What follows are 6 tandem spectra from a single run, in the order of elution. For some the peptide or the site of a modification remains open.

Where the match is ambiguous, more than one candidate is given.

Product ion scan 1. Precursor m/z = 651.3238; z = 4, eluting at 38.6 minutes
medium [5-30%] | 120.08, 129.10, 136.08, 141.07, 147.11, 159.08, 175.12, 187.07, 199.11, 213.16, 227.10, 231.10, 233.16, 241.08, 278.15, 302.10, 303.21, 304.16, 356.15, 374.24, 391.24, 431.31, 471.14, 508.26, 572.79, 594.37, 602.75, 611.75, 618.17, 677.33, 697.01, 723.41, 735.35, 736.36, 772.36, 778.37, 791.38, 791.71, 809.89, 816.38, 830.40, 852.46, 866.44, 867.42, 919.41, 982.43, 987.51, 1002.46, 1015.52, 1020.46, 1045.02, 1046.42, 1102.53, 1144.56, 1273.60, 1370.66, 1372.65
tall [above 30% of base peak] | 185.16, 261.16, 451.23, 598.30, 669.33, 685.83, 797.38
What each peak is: 147.11: y1 | 303.21: y2 | 431.31: y3 | 594.37: y4 | 723.41: y5 | 852.46: y6 | 1015.52: y7 | 508.26: y7++ | 1144.56: y8 | 572.79: y8++ | 1273.60: y9 | 1370.66: y10 | 685.83: y10++ | 736.36: y11++ | 809.89: y12++ | 866.44: y13++ | 987.51: y16++ | 1045.02: y17++ | 697.01: y17+++ | 1102.53: y18++ | 735.35: y18+++ | 778.37: y19+++ | 797.38: y20+++ | 830.40: y21+++ | 213.16: b2 | 129.10: y1-H2O | 677.33: y10-NH3++ | 185.16: a2 | 159.08: GE-CO internal | 187.07: GE internal | 199.11: TP internal | 227.10: PE internal | 233.16: LF-CO internal | 261.16: LF internal | 302.10: GED internal | 356.15: PEE internal | 120.08: F immonium | 136.08: Y immonium
Best match: IVGEDDGGKLFTPEEYEEYKRK
Confidence in the match: 99%
Modifications: none; Source protein: Protein FAM221A (FAM221A, A4D161); Location: 23-44; Stretches of unproven order: G7-K9

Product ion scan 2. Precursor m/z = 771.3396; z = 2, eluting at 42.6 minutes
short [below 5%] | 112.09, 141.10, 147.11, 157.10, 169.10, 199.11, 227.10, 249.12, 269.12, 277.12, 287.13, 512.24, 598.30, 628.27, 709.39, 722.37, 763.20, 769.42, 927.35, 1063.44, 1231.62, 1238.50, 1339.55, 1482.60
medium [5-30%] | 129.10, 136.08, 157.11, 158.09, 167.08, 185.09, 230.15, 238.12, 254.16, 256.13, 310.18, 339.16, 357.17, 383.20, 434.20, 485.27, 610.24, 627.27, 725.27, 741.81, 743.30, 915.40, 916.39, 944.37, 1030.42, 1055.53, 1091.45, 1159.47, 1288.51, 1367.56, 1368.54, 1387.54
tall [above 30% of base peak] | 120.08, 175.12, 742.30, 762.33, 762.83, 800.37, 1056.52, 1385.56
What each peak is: 175.12: y1 | 598.30: y4 | 800.37: y6 | 915.40: y7 | 1030.42: y8 | 1159.47: y9 | 1288.51: y10 | 1385.56: y11 | 254.16: b2 | 383.20: b3 | 512.24: b4 | 627.27: b5 | 742.30: b6 | 944.37: b8 | 1091.45: b9 | 1238.50: b10 | 1367.56: b11 | 157.11: y1-H2O | 158.09: y1-NH3 | 287.13: y2-NH3 | 434.20: y3-NH3 | 1368.54: y11-NH3 | 610.24: b5-NH3 | 725.27: b6-NH3 | 927.35: b8-NH3 | 762.33: precursor-H2O++ | 762.83: precursor-NH3++ | 199.11: PE-CO internal | 227.10: PE internal | 249.12: FE-CO internal | 277.12: FE internal | 112.09: R-NH3 immonium | 120.08: F immonium
Best match: RPEEDDMAFFER
Confidence in the match: 99%
Modifications: none; Source protein: Protein FAM221A (FAM221A, A4D161); Location: 260-271; Stretches of unproven order: M7-A8

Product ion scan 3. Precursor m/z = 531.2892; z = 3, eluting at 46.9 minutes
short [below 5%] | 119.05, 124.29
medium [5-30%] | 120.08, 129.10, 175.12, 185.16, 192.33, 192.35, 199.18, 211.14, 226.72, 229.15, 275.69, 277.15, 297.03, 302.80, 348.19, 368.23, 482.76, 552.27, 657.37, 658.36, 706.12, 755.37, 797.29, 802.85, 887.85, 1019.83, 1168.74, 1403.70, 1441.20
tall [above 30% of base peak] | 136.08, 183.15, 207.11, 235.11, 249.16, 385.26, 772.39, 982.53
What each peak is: 175.12: y1 | 385.26: y3 | 657.37: y6 | 772.39: y7 | 982.53: y9 | 235.11: b2 | 348.19: b3 | 368.23: y3-NH3 | 755.37: y7-NH3 | 482.76: y9-H2O++ | 207.11: a2 | 183.15: PL-CO internal | 211.14: PL internal | 249.16: YL-CO internal | 277.15: YL internal | 136.08: Y immonium
Best match: AYLYVPLN(+0.98)GSQPIR
Confidence in the match: 70%
Alternatives: AYLYVPLNGSQ(+0.98)PIR (confidence 30%)
Too few site-determining ions to place the modification firmly.
Source protein: Protein FAM221A (FAM221A, A4D161); Location: 110-123

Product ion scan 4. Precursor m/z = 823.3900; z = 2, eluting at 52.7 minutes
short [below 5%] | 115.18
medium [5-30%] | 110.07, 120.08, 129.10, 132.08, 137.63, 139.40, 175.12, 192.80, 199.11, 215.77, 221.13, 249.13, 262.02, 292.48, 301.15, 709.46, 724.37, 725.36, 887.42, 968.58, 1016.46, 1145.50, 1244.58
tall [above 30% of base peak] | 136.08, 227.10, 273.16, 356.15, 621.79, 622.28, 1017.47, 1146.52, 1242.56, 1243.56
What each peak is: 175.12: y1 | 724.37: y5 | 887.42: y6 | 1016.46: y7 | 1145.50: y8 | 1242.56: y9 | 621.79: y9++ | 356.15: PEE internal | 120.08: F immonium | 136.08: Y immonium
Best match: (+42.01)-LFTPEEYEEYKR
Confidence in the match: 99%
Modifications: acetylation on the N-terminus; Source protein: Protein FAM221A (FAM221A, A4D161); Location: 32-43; Stretches of unproven order: L1-T3, E8-K11

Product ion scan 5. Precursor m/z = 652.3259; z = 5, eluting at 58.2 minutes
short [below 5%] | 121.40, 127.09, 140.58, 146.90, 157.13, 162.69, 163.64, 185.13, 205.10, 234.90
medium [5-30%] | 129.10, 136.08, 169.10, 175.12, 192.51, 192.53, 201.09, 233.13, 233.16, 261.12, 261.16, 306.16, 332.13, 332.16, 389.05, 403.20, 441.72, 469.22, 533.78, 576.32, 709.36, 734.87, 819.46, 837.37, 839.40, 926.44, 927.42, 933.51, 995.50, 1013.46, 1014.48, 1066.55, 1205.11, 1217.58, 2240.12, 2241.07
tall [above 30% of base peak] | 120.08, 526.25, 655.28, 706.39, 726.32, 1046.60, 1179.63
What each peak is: 175.12: y1 | 306.16: y2 | 469.22: y3 | 526.25: y4 | 655.28: y5 | 726.32: y6 | 839.40: y7 | 926.44: y8 | 1013.46: y9 | 185.13: b2 | 1066.55: b10 | 533.78: b10++ | 1179.63: b11 | 933.51: b9-H2O | 157.13: a2 | 201.09: AE internal | 205.10: GF internal | 233.13: PY-CO internal | 261.12: PY internal | 332.16: PYA internal | 403.20: PYAA internal | 120.08: F immonium | 136.08: Y immonium
Best match: LAQEKPVGQDIPYAAMGGLTGFSSLAEGYMR
Confidence in the match: 90%
Modifications: none; Source protein: Protein FAM221A (FAM221A, A4D161); Location: 176-206; Stretches of unproven order: L1-A2, Q3-D10, P12-F22

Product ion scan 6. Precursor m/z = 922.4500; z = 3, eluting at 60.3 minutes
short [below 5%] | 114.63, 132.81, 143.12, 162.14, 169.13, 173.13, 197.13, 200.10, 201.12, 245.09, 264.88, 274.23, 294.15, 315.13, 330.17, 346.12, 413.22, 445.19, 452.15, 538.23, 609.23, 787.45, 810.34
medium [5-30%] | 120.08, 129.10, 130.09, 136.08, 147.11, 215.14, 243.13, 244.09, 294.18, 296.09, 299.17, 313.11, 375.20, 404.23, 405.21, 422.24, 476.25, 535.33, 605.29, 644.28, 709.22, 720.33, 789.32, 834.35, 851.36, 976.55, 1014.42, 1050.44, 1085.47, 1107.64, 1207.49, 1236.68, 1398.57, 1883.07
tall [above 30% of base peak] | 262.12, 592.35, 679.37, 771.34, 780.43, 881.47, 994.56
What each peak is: 147.11: y1 | 294.18: y2 | 422.24: y3 | 535.33: y4 | 592.35: y5 | 679.37: y6 | 780.43: y7 | 881.47: y8 | 994.56: y9 | 1107.64: y10 | 1236.68: y11 | 262.12: b2 | 375.20: b3 | 476.25: b4 | 605.29: b5 | 720.33: b6 | 851.36: b7 | 1014.42: b8 | 1085.47: b9 | 129.10: y1-H2O | 130.09: y1-NH3 | 404.23: y3-H2O | 405.21: y3-NH3 | 976.55: y9-H2O | 245.09: b2-NH3 | 834.35: b7-NH3 | 1398.57: b12-NH3 | 173.13: SI-CO internal | 197.13: LT-H2O internal | 200.10: AQ internal | 201.12: SI internal | 215.14: LT internal | 243.13: IE internal | 244.09: QD internal | 299.17: GIQ internal | 315.13: AQD internal | 330.17: SIE internal | 346.12: TED internal | 445.19: DSIE internal | 120.08: F immonium | 136.08: Y immonium
Best match: FNLTEDMYAQDSIELLTTSGIQFK picked at isotope +1
Confidence in the match: 75%
Alternatives: FNLTEDMYAQ(+0.98)DSIELLTTSGIQFK (confidence 15%)
A deamidated peptide is hard to tell from a heavier isotope of the unmodified one.
Source protein: CCR4-NOT transcription complex subunit 7 (CNOT7, Q9UIV1); Location: 101-124

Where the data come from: This sample is of Homo sapiens origin. Proteins were subjected to digestion with trypsin. Which fragmentation method? HCD.